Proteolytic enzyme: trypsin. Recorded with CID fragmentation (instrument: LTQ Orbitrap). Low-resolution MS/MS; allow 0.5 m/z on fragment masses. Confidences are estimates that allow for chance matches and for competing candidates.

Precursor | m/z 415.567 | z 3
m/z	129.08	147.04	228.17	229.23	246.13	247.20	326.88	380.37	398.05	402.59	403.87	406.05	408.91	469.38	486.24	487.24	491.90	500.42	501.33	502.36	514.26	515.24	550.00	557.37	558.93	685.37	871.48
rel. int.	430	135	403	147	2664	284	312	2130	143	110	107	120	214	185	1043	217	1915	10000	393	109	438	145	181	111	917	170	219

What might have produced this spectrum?
KLEDAGAKADVK
ID confidence: confident

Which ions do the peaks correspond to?
y1-H2O = 129.08; y2-H2O = 228.17; y2 = 246.13; y8^2 = 380.37; b4 = 486.24; b4 isotope = 487.24; b10^2 = 500.42; y11^2 = 558.93; b7 = 685.37

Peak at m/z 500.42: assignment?
For m/z 500.42, the assignment is b10^2: the first 10 residues (KLEDAGAKAD), charge 2+.

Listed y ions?
y2, y8 and y11.

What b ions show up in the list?
b4, b7 and b10.

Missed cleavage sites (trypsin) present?
2 missed: after K1 and K8.